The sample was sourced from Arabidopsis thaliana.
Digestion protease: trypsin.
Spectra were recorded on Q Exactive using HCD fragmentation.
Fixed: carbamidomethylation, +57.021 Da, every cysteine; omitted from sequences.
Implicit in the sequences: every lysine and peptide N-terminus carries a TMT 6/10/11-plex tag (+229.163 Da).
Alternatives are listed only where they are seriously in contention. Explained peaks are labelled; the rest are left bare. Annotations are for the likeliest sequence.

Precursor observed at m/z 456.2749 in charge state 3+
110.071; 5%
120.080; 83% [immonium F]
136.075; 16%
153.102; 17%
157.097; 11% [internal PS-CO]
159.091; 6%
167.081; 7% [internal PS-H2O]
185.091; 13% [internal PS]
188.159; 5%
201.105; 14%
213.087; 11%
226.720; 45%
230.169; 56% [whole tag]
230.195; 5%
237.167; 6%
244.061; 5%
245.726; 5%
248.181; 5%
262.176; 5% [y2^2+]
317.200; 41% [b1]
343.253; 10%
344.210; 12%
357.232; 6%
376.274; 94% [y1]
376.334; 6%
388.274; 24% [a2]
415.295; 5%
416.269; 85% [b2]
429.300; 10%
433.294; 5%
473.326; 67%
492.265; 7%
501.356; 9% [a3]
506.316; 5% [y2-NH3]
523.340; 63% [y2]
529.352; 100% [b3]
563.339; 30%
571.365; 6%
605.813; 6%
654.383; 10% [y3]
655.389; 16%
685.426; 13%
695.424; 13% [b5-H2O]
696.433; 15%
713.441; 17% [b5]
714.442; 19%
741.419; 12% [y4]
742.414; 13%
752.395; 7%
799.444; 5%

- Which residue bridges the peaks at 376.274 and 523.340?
  The gap is 147.066, which matches phenylalanine (F), residue mass 147.068.

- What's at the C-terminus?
  K, lysine.

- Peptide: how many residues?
  It has 8 residues.

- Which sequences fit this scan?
  SVLPSMFK
Probability correct: 0.99
Lower-ranked matches: none in contention

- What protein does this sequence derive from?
  Aconitate hydratase 2, mitochondrial (ACO2, Q94A28), residues 704 to 711; it is shared, with other genes numbering 2.

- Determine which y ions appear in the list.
  y1, y2, y3 and y4.